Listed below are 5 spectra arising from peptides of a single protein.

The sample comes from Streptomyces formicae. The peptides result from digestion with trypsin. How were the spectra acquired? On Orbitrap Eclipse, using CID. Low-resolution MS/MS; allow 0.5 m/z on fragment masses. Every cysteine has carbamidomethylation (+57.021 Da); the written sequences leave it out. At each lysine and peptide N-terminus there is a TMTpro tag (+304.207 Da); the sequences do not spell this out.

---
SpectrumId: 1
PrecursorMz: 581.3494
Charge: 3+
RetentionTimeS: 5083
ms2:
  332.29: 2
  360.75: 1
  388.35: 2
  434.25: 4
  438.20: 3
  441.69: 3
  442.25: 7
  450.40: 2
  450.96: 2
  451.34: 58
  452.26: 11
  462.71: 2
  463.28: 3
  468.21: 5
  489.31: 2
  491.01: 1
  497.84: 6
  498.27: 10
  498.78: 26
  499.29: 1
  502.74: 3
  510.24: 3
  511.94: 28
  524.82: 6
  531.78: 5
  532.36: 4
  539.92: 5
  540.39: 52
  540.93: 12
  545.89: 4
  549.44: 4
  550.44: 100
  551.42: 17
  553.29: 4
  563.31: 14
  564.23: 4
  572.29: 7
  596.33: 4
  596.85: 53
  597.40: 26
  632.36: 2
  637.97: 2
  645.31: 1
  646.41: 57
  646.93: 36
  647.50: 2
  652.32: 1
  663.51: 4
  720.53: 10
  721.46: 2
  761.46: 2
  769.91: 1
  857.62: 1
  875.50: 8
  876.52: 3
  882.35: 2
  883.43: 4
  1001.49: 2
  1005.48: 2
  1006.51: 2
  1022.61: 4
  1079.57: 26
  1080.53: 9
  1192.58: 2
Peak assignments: 332.29 is y3++ | 438.20 is b5++ | 451.34 is y1 | 452.26 is y1 M+1 | 511.94 is b6++ | 532.36 is y2-H2O | 540.39 is b7++ | 550.44 is y2 | 551.42 is y2 M+1 | 596.85 is b8++ | 646.41 is b9++ | 663.51 is y3 | 720.53 is y4 | 721.46 is y4 M+1 | 761.46 is b4 | 875.50 is b5 | 876.52 is b5 M+1 | 1022.61 is b6 | 1079.57 is b7 | 1080.53 is b7 M+1
Proposed sequence: VLDENFGIVK
Confidence in the match: very high

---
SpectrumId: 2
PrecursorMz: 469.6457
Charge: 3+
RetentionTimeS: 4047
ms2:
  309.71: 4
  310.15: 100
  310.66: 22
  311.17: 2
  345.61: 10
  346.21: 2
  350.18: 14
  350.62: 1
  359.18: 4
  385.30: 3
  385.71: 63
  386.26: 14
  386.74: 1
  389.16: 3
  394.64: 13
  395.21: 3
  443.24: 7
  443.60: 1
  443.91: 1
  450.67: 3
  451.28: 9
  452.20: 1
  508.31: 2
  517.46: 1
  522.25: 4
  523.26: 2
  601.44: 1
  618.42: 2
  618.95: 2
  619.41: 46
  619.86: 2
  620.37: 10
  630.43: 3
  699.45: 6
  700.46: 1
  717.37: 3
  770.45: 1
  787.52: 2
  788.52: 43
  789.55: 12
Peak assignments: 310.15 is y3++ | 345.61 is y4++ | 350.18 is b4-H2O++ | 359.18 is b4++ | 385.71 is b5-H2O++ | 389.16 is y5++ | 394.64 is b5++ | 443.24 is b6++ | 451.28 is y1 | 452.20 is y1 M+1 | 522.25 is y2 | 619.41 is y3 | 630.43 is b3 | 699.45 is b4-H2O | 700.46 is b4-H2O M+1 | 717.37 is b4 | 788.52 is b5 | 789.55 is b5 M+1
Proposed sequence: VLISAPAK
Confidence in the match: very high

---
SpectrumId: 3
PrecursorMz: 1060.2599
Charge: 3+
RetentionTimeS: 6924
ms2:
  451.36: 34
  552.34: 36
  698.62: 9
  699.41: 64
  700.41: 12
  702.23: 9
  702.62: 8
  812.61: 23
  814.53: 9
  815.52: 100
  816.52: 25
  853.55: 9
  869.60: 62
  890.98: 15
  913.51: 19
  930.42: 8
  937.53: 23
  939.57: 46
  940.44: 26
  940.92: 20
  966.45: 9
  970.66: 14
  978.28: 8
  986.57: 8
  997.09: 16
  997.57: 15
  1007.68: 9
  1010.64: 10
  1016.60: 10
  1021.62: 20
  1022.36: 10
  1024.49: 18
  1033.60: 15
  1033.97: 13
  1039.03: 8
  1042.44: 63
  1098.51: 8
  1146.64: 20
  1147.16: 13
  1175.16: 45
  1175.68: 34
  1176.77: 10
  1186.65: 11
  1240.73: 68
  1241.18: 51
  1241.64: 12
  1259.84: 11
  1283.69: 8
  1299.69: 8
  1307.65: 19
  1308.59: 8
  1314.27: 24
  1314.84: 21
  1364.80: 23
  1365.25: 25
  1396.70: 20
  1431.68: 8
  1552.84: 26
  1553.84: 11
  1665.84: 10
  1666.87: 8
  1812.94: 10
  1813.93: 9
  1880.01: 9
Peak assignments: 451.36 is y1 | 552.34 is y2 | 699.41 is y3 | 700.41 is y3 M+1 | 812.61 is y4 | 815.52 is b5 | 816.52 is b5 M+1 | 869.60 is y5 | 890.98 is b14++ | 939.57 is y15-H2O++ | 940.92 is b15++ | 970.66 is y6 | 997.09 is b16++ | 1098.51 is b7 | 1146.64 is b19-H2O++ | 1175.16 is b20-H2O++ | 1186.65 is y8 | 1240.73 is b21++ | 1283.69 is b9 | 1299.69 is y9 | 1314.27 is b22++ | 1364.80 is b23++ | 1396.70 is b10 | 1552.84 is b12 | 1553.84 is b12 M+1 | 1880.01 is b15
Proposed sequence: NPADIPWGQLGVDIVIESTGIFTK
Confidence in the match: very high

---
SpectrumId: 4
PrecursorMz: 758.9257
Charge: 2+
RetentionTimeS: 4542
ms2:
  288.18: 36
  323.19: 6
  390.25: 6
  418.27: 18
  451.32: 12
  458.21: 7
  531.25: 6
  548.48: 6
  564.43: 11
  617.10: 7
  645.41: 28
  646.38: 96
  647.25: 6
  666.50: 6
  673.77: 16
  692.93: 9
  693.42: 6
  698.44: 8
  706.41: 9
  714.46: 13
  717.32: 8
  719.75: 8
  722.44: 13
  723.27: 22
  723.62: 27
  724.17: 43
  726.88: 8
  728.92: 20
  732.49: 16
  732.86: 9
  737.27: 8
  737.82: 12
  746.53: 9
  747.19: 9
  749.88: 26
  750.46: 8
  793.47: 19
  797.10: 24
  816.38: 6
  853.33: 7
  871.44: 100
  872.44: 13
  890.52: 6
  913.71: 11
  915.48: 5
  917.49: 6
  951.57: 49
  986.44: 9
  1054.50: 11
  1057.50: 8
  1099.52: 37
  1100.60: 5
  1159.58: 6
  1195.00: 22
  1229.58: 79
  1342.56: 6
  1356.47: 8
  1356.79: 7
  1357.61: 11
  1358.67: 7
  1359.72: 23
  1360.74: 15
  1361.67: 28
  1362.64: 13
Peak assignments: 288.18 is y2 | 390.25 is a1 | 418.27 is b1 | 531.25 is b2 | 646.38 is b3 | 647.25 is b3 M+1 | 706.41 is y6-H2O | 724.17 is y6 | 749.88 is precursor-H2O++ | 793.47 is b4 | 853.33 is y7-H2O | 871.44 is y7 | 872.44 is y7 M+1 | 890.52 is b5 | 986.44 is y8 | 1099.52 is y9 | 1100.60 is y9 M+1 | 1229.58 is b8 | 1342.56 is b9
Proposed sequence: ILDFPHSDLR
Confidence in the match: very high

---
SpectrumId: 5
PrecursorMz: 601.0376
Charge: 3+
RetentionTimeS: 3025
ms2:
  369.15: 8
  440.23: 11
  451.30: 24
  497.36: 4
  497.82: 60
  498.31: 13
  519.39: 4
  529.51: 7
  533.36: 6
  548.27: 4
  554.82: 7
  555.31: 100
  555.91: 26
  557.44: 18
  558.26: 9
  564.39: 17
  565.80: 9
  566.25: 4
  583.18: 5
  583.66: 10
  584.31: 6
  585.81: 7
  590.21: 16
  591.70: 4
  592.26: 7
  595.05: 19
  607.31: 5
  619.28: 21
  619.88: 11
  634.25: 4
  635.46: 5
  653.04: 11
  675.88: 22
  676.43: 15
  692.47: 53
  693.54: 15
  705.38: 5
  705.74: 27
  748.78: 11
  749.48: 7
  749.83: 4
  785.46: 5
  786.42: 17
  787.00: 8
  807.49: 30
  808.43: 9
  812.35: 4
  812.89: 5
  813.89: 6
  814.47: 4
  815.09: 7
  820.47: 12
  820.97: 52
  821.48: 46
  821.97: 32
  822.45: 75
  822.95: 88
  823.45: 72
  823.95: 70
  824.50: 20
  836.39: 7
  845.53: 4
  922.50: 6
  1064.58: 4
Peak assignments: 440.23 is b3++ | 451.30 is y1 | 497.36 is y7++ | 498.31 is b4++ | 555.31 is b5++ | 564.39 is y2 | 583.66 is b6++ | 595.05 is precursor-H2O+++ | 619.28 is b7++ | 635.46 is y3 | 675.88 is b8++ | 692.47 is y4 | 693.54 is y4 M+1 | 807.49 is y5 | 922.50 is y6 | 1064.58 is y8
Proposed sequence: KAADDGALK
Confidence in the match: very high

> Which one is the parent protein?
NAD-dependent glyceraldehyde-3-phosphate dehydrogenase (KY5_1871c, A0A291Q5A1).

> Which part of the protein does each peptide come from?
NPADIPWGQLGVDIVIESTGIFTK (80-103), VLISAPAK (118-125), VLDENFGIVK (164-173), ILDFPHSDLR (188-197), KAADDGALK (264-272).

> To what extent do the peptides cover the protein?
18% (61 of 336 residues).